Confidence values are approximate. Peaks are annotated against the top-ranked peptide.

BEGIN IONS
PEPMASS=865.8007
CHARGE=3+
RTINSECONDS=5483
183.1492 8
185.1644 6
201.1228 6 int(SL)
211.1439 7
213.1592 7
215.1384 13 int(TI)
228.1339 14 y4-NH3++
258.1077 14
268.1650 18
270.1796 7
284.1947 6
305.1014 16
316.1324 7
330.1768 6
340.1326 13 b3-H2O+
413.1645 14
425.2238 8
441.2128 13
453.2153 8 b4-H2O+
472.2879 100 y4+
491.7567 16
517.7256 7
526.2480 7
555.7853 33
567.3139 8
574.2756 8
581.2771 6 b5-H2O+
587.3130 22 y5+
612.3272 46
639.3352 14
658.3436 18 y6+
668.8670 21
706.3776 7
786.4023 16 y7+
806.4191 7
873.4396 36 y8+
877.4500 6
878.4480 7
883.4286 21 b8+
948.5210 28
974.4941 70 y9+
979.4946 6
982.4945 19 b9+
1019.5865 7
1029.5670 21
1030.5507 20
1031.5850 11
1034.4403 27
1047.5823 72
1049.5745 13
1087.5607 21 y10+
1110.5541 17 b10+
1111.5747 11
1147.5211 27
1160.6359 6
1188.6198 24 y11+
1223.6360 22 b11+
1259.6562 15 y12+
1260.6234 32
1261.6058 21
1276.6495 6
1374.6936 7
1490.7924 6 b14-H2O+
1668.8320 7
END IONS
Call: EPMIQQGVVQLLATITSQADPSLR - almost certain, 99%
Chemical formula: C112H191N31O37S
Monoisotopic mass: 2594.3738 Da
Share of listed intensity explained: 42%
Cleavages seen: 13 of 23
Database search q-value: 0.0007
Source protein: Armadillo repeat-containing protein 8 (PSYICH_LOCUS415, A0A9P0CF39)
Organism: Psylliodes chrysocephalus
Neutral mass: 2594.380 Da

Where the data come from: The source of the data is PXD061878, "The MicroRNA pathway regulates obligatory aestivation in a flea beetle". Sample organism: Psylliodes chrysocephalus. Conditions of this sample: material: whole body, adult females (pool of 4). The protein sample was treated with trypsin for digestion. Instrument: Q Exactive (fragmentation by HCD).